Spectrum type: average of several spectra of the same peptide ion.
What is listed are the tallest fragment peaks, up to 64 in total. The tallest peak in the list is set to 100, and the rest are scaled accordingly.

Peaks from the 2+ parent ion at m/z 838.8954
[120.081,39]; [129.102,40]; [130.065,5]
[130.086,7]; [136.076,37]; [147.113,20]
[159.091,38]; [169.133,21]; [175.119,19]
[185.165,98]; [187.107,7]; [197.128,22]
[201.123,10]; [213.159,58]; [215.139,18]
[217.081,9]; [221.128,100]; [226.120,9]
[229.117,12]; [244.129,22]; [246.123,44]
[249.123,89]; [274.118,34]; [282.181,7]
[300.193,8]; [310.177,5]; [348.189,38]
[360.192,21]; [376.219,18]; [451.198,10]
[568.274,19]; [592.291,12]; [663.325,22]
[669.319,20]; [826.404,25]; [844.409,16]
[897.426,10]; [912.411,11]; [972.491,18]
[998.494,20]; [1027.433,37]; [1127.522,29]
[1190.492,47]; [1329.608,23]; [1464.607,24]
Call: TFVCVETAYASETQK
Assignment confidence: secure, 99%
Modified residues: none; Theoretical neutral mass: 1675.7763 Da; Intensity explained: 48%; Bond coverage: 11 of 14; Protein: Putative glucose-6-phosphate 1-epimerase (yeaD, P39173); Location: 262-276; Protein's organism: Escherichia coli
Peak assignments: 120.081 = immonium F; 129.102 = y1-H2O; 130.086 = y1-NH3; 136.076 = immonium Y; 147.113 = y1; 201.123 = int(VE-CO); 217.081 = int(SE); 221.128 = a2; 229.117 = int(VE); 249.123 = b2; 348.189 = b3; 376.219 = y3; 451.198 = b4; 592.291 = y5; 663.325 = y6; 826.404 = y7; 897.426 = y8; 998.494 = y9; 1127.522 = y10; 1329.608 = y12

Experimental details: Taxon: Escherichia coli. Spectra were acquired by HCD fragmentation.